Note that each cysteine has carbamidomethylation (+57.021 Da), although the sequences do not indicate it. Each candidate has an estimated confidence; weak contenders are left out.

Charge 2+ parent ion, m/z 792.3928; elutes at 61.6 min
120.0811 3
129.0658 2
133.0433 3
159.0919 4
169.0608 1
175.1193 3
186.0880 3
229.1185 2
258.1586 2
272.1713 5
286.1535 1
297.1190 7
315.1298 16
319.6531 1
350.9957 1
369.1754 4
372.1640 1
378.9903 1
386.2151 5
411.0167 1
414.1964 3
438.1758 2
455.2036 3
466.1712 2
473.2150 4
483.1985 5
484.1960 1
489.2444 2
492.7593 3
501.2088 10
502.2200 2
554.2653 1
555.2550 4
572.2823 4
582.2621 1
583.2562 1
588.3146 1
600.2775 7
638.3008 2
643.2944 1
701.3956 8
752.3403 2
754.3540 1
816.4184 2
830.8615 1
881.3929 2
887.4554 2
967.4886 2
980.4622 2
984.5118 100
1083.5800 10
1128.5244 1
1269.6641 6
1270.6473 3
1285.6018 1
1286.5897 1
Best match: EGQWVPADINLGER
Reliability: 99%
Modifications: none
Theoretical neutral mass: 1582.7740 Da
Precursor mass error: -1.8 ppm
Share of listed intensity explained: 76%
Protein match: DNA, SC026 (AO090026000055, Q2UFW2)
Taxon: Aspergillus oryzae
Order not shown by the fragments: E1-Q3, N10-E13
Labelled peaks:
| m/z | ion |
|---|---|
| 984.5118 | y9 |
| 315.1298 | b3 |
| 1083.5800 | y10 |
| 501.2088 | b4 |
| 701.3956 | y6 |
| 297.1190 | b3-H2O |
| 600.2775 | b5 |
| 1269.6641 | y11 |
| 483.1985 | b4-H2O |
| 159.0919 | imm W |
| 473.2150 | a4 |
| 572.2823 | a5 |
| 492.7593 | y9++ |
| 186.0880 | GQ internal |
| 414.1964 | ADIN internal |
| 175.1193 | y1 |
| 229.1185 | DI internal |
| 967.4886 | y9-NH3 |
| 887.4554 | y8 |
| 816.4184 | y7 |
| 372.1640 | GQW internal |
| 169.0608 | b2-H2O |
| 286.1535 | y2-H2O |
| 583.2562 | b5-NH3 |
| 582.2621 | b5-H2O |
| 588.3146 | y5 |

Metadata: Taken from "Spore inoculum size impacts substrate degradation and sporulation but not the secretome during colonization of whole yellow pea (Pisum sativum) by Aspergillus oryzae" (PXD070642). Species listed for the study: Lathyrus oleraceus and Aspergillus oryzae RIB40. Aqueous extracts of colonized peas; SDC lysis, TCEP/CAA reduction-alkylation, Lys-C/trypsin digestion, C18 cleanup; nanoLC C18 85 min gradient, Orbitrap Exploris 480 DDA HCD, technical triplicates. Sample conditions: material: aqueous extract of colonized pea; time: 7 days; medium: whole yellow pea (solid-state fermentation). Protease used: trypsin. Data were collected on Orbitrap Exploris 480.